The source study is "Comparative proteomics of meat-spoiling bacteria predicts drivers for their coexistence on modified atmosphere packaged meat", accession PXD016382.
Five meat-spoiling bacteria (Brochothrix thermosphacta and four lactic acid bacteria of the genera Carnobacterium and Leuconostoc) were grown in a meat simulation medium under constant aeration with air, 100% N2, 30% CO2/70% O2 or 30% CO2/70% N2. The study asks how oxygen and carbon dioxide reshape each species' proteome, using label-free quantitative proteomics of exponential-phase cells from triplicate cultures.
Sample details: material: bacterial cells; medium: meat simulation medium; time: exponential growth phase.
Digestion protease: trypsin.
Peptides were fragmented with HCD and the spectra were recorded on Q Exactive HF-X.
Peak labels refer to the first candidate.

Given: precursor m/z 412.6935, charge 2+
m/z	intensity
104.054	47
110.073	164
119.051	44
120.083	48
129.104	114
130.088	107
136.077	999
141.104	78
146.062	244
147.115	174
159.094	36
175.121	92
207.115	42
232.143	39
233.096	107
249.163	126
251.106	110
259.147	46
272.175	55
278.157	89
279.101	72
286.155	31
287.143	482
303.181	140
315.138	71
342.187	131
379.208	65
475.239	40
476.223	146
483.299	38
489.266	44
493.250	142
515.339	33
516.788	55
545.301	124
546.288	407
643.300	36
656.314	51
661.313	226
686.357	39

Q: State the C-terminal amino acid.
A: That is arginine (R).

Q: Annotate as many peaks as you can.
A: y1 +R at 175.121; y2 +G at 232.143; y3 +A at 303.181; y4 +W at 489.266; y5 +G at 546.288; y6 +N[Deamidated] at 661.313; b2 +YN[Deamidated] at 279.101; y3-NH3 at 286.155; a2 at 251.106; immonium Y at 136.077; immonium W at 159.094

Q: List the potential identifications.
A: YN[Deamidated]GWAGR
Probability correct: 99%

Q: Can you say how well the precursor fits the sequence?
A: The calculated m/z is 412.6879, so the error is +13.5 ppm.